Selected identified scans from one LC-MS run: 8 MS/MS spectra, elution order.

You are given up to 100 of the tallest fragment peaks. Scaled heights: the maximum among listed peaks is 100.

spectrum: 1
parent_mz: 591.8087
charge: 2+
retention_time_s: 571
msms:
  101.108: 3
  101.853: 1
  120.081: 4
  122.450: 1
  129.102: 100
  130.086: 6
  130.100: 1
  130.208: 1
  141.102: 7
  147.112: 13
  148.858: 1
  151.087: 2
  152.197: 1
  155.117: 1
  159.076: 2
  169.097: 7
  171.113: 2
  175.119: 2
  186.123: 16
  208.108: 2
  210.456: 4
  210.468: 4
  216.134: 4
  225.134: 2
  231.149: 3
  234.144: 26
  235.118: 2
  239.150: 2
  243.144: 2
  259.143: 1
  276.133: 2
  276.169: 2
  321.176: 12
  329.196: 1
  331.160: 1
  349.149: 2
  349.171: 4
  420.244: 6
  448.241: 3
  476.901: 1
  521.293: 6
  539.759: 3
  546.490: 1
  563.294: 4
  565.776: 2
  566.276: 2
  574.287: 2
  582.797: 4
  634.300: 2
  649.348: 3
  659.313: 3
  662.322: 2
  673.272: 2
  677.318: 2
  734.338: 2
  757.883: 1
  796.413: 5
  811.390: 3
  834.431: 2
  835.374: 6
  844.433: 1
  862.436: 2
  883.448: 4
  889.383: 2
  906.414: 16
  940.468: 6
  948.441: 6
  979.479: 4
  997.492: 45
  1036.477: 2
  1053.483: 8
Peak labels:
y1 +K: 147.112
y2 +S: 234.144
y3 +S: 321.176
y4 +V: 420.244
y5 +T: 521.293
y6 +Q: 649.348
y7 +F: 796.413
y8 +S: 883.448
y9 +G: 940.468
y10 +G: 997.492
y11++ +K: 563.294
b2 +GK: 186.123
b3 +G: 243.144
b7: 662.322
b9 +TV: 862.436
y1-H2O: 129.102
y1-NH3: 130.086
y2-H2O: 216.134
y10-H2O: 979.479
b2-NH3: 169.097
b3-H2O: 225.134
b9-H2O: 844.433
parent-H2O++: 582.797
internal FQ: 276.133
internal GGSF: 349.149
imm K: 101.108
imm F: 120.081
Match: GKGGSFQTVSSK
Confidence: 0.99
Modified residues: none; Mass error: -1.0 ppm; Bonds covered: 11 of 11

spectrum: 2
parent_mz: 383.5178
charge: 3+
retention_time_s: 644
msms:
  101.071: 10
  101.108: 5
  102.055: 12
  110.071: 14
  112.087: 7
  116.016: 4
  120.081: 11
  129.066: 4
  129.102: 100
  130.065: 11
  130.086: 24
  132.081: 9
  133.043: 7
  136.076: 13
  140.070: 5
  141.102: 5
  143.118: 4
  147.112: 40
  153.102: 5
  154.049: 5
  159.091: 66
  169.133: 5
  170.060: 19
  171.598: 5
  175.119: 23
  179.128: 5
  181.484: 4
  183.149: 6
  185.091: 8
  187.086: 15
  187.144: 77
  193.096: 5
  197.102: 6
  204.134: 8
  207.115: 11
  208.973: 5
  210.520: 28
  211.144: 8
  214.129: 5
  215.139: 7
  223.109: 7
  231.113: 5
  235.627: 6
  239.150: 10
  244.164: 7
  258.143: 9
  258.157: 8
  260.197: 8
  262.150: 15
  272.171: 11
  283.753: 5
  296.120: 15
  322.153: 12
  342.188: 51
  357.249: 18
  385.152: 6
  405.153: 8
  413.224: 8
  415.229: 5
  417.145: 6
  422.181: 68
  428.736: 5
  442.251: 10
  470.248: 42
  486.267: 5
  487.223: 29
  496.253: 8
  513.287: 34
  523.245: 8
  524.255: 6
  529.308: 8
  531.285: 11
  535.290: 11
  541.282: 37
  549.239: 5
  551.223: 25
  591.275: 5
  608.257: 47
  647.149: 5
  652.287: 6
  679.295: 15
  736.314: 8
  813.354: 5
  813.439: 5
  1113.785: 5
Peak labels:
y1 +R: 175.119
y2 +S: 262.150
y3 +C[+57.0215]: 422.181
y4 +W: 608.257
y5 +A: 679.295
y6 +G: 736.314
b2 +RG: 214.129
b3 +Q: 342.188
b3++: 171.598
b4 +A: 413.224
b4++: 207.115
b5 +G: 470.248
b5++: 235.627
b6 +A: 541.282
y3-NH3: 405.153
y4-NH3++: 296.120
b2-NH3: 197.102
b6-NH3: 524.255
a5: 442.251
a6: 513.287
imm Q: 101.071
imm R-NH3: 112.087
imm C(cam): 133.043
imm W: 159.091
Match: RGQAGAWC[+57.0215]SR
Confidence: 0.99
Modified residues: carbamidomethylation on C8; Mass error: +0.9 ppm; Bonds covered: 8 of 9

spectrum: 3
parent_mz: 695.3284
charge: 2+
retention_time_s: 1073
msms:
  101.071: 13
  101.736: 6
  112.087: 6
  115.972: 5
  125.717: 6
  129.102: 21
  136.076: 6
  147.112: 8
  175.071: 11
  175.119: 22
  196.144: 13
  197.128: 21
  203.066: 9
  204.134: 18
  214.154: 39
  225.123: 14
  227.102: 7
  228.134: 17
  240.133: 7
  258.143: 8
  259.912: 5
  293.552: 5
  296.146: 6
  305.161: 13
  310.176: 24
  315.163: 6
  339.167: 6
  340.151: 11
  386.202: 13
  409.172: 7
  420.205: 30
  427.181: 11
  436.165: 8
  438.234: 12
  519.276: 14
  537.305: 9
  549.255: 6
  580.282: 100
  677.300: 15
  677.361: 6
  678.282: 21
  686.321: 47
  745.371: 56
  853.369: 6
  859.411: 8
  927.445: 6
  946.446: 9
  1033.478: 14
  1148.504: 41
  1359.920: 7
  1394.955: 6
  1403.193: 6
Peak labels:
y1 +K: 147.112
y2 +G: 204.134
y4 +SE: 420.205
y5 +V: 519.276
y7 +PE: 745.371
y8 +N: 859.411
y9 +S: 946.446
y10 +S: 1033.478
y11 +D: 1148.504
y1-H2O: 129.102
y3-H2O: 315.163
b2-NH3: 225.123
b3-H2O: 339.167
b3-NH3: 340.151
b4-NH3: 427.181
b8-H2O: 853.369
a1: 101.071
a2: 214.154
parent-H2O++: 686.321
internal SS: 175.071
internal DS: 203.066
internal PE: 227.102
Match: QIDSSNPEVSEGK
Confidence: 0.99
Modified residues: none; Mass error: +0.2 ppm; Bonds covered: 9 of 12

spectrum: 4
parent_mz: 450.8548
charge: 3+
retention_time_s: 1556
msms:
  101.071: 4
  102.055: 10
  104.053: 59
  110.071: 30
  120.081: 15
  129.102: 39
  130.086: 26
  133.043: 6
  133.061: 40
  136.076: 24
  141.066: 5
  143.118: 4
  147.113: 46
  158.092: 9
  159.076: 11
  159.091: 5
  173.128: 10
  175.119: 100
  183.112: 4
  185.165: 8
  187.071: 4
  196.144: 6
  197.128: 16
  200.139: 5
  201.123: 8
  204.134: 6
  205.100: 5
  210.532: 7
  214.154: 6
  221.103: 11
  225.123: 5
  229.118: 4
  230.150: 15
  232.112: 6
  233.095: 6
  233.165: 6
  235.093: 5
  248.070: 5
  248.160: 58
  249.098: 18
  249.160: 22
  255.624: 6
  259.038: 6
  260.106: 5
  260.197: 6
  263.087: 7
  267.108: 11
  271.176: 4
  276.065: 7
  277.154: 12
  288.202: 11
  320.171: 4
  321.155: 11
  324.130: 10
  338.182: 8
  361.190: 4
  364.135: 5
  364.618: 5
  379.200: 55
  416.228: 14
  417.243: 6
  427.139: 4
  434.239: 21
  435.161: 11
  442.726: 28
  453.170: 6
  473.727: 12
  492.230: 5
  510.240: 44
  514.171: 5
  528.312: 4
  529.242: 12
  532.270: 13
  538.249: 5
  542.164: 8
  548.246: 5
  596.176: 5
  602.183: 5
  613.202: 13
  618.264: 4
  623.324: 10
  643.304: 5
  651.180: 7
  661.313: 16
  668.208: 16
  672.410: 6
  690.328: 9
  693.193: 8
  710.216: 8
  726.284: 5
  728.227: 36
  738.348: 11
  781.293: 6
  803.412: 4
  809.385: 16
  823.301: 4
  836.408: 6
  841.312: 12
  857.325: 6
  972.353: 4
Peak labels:
y1 +K: 147.113
y2 +T: 248.160
y3 +M: 379.200
y4 +M: 510.240
y4++: 255.624
y5 +I: 623.324
y6 +D: 738.348
y7 +A: 809.385
y8++ +H: 473.727
y9++ +E: 538.249
y10++ +C[+57.0215]: 618.264
b2 +DC[+57.0215]: 276.065
b4 +EH: 542.164
b5 +A: 613.202
b6 +D: 728.227
b6++: 364.618
b7 +I: 841.312
b8 +M: 972.353
y1-H2O: 129.102
y1-NH3: 130.086
y2-H2O: 230.150
y3-H2O: 361.190
y4-H2O: 492.230
y9-H2O++: 529.242
b6-H2O: 710.216
b7-H2O: 823.301
a2: 248.070
a4: 514.171
internal AD-CO: 159.076
internal AD: 187.071
internal DI-CO: 201.123
internal MT-CO: 205.100
internal DI: 229.118
internal MT: 233.095
internal MM-CO: 235.093
internal EH-H2O: 249.098
internal MM: 263.087
internal EH: 267.108
internal HAD: 324.130
internal MMT: 364.135
internal C[+57.0215]EH: 427.139
internal EHAD: 453.170
imm E: 102.055
imm M: 104.053
imm H: 110.071
imm C(cam): 133.043
Match: DC[+57.0215]EHADIMMTK
Confidence: 0.99
Modified residues: carbamidomethylation on C2; Mass error: +0.9 ppm; Bonds covered: 10 of 10

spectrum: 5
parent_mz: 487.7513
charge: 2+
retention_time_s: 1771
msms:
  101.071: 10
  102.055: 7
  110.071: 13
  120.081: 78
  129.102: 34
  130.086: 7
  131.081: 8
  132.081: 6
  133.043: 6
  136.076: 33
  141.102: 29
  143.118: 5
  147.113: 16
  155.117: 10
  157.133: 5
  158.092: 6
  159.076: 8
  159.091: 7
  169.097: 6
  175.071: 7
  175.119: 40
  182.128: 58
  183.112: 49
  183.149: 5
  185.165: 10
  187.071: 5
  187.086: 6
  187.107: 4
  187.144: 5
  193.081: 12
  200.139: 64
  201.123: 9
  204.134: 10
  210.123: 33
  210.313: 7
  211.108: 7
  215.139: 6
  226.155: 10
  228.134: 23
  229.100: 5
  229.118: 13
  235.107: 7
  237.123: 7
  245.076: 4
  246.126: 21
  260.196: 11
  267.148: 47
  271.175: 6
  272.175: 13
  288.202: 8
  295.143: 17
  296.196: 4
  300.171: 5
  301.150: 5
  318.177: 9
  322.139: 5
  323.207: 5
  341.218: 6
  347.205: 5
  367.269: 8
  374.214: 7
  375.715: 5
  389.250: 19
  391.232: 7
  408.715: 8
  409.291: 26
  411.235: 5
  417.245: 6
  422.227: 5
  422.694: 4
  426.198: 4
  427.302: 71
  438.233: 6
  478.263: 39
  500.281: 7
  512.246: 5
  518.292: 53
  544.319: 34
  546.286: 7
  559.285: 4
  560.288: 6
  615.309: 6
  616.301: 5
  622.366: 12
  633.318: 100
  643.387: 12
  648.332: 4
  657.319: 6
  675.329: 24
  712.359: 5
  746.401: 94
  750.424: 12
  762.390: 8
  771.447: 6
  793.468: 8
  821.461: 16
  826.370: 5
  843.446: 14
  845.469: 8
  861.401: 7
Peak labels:
y1 +K: 147.113
y2 +G: 204.134
y3 +N: 318.177
y4 +V: 417.245
y5 +E: 546.286
y6 +E: 675.329
y7 +W: 861.401
b2 +LW: 300.171
b5 +EEV: 657.319
y1-H2O: 129.102
y1-NH3: 130.086
y2-NH3: 187.107
y3-NH3: 301.150
y7-NH3++: 422.694
a2: 272.175
imm E: 102.055
imm W: 159.091
Match: LWEEVNGK
Confidence: 0.90
Modified residues: none; Mass error: +1.2 ppm; Bonds covered: 7 of 7
Probably mixed in: QVIDETLR [z=2] - y1 175.119, b2 228.134, y2 288.202, b3 341.218, y3 389.250, y4 518.292, y5 633.318, y6 746.401, y7 845.469

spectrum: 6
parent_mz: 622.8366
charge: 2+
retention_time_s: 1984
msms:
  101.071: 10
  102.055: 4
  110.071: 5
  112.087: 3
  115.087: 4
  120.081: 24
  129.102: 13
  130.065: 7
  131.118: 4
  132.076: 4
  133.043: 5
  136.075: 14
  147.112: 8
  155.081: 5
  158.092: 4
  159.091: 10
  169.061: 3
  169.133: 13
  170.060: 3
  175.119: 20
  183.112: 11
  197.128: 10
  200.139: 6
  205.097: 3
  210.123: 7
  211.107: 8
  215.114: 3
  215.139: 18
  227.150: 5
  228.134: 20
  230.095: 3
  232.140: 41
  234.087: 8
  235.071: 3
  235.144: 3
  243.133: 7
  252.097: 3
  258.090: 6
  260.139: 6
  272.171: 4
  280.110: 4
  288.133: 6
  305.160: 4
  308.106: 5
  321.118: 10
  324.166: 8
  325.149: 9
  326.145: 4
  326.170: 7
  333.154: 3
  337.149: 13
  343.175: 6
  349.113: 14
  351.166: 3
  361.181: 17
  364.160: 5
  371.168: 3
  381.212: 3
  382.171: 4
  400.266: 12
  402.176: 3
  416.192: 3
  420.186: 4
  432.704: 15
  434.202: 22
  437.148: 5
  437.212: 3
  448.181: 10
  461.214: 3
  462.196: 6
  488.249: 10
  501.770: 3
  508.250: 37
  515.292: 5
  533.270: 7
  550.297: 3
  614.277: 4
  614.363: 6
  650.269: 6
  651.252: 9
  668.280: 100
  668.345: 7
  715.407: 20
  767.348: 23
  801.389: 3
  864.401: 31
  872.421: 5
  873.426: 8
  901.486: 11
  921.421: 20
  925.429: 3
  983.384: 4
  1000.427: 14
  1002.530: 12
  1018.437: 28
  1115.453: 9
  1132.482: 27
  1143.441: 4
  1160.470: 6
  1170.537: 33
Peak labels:
y1 +R: 175.119
y2 +P: 272.171
y3 +K: 400.266
y4 +D: 515.292
y5 +V: 614.363
y6 +T: 715.407
y7 +W: 901.486
y8 +T: 1002.530
y8++: 501.770
b2 +EI: 243.133
y1-NH3: 158.092
b3-H2O: 326.170
a1: 102.055
a2: 215.139
imm R-NH3: 112.087
imm W: 159.091
Match: EITWTVDKPR
Confidence: 0.90
Modified residues: none; Mass error: +2.1 ppm; Bonds covered: 8 of 9

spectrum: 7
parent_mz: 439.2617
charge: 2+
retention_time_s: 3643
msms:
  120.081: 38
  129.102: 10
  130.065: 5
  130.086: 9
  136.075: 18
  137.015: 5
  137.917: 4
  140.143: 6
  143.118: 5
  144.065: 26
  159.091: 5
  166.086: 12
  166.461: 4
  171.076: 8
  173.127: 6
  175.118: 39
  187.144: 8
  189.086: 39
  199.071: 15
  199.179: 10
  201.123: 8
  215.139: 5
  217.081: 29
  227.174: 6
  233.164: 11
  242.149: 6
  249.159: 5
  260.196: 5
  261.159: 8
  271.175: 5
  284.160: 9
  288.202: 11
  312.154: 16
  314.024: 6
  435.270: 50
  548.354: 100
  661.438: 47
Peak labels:
y1 +R: 175.118
y2 +L: 288.202
y3 +F: 435.270
y4 +L: 548.354
y5 +I: 661.438
b2 +DT: 217.081
y2-NH3: 271.175
b2-H2O: 199.071
b3-H2O: 312.154
a2: 189.086
internal TI-CO: 187.144
internal IL-CO: 199.179
internal TI: 215.139
internal IL: 227.174
internal LF-CO: 233.164
internal LF: 261.159
imm F: 120.081
Match: DTILFLR
Confidence: 0.99
Modified residues: none; Mass error: +2.2 ppm; Bonds covered: 5 of 6

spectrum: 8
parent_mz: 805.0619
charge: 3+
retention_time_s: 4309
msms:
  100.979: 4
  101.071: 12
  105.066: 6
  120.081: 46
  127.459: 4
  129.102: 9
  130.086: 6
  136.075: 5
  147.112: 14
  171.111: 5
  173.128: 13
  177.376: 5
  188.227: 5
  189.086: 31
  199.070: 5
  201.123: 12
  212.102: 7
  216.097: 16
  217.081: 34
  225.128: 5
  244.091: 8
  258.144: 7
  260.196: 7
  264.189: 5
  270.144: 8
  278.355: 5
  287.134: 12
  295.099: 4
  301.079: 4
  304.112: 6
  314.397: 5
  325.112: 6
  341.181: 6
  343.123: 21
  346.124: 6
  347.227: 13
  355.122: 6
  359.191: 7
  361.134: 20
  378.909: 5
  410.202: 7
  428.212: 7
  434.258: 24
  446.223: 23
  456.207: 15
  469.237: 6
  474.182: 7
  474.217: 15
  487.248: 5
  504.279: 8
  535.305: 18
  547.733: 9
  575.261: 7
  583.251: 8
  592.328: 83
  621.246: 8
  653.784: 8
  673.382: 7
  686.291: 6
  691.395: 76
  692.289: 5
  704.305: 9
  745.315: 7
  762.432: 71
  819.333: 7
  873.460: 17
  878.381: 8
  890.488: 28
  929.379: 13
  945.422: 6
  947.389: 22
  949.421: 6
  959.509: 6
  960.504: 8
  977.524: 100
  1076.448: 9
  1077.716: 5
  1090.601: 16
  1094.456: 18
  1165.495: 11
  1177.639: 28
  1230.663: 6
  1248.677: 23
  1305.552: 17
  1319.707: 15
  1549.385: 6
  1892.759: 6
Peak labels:
y1 +K: 147.112
y2 +L: 260.196
y3 +S: 347.227
y4 +S: 434.258
y5 +T: 535.305
y6 +G: 592.328
y7 +V: 691.395
y8 +A: 762.432
y9 +Q: 890.488
y10 +S: 977.524
y11 +L: 1090.601
y12 +S: 1177.639
y13 +A: 1248.677
y14 +A: 1319.707
b2 +SE: 217.081
b3 +S: 304.112
b4 +G: 361.134
b5 +I: 474.217
b6 +T: 575.261
b7 +E: 704.305
b8 +D: 819.333
b9 +Q: 947.389
b10 +F: 1094.456
b11 +A: 1165.495
y1-H2O: 129.102
y1-NH3: 130.086
y7-H2O: 673.382
y9-NH3: 873.460
y10-H2O: 959.509
y10-NH3: 960.504
y13-H2O: 1230.663
b2-H2O: 199.070
b4-H2O: 343.123
b5-H2O: 456.207
b7-H2O: 686.291
b9-H2O: 929.379
b10-H2O: 1076.448
b13-H2O: 1305.552
a2: 189.086
a5: 446.223
internal GI: 171.111
internal SL-CO: 173.128
internal SL: 201.123
internal SQ: 216.097
internal DQ: 244.091
internal SGI: 258.144
internal SQA: 287.134
internal TED: 346.124
internal SGIT: 359.191
internal TEDQ: 474.182
imm Q: 101.071
imm F: 120.081
Match: SESGITEDQFAASLSQAVGTSSLK
Confidence: 0.99
Modified residues: none; Mass error: -0.7 ppm; Bonds covered: 22 of 23

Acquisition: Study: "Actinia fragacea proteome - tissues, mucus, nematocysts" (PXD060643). The sample was taken from Actinia fragacea. SDT lysis with sonication (tissues homogenised), FASP with trypsin digestion, C18 desalting; nano-LC-MS/MS on PepMap C18 column, Q Exactive HF, positive mode, data-dependent top-15 acquisition. Sample conditions: material: nematocysts; extract: SDT buffer protein extract, trypsin digest. Enzyme: trypsin. The peptides were measured on Q Exactive HF.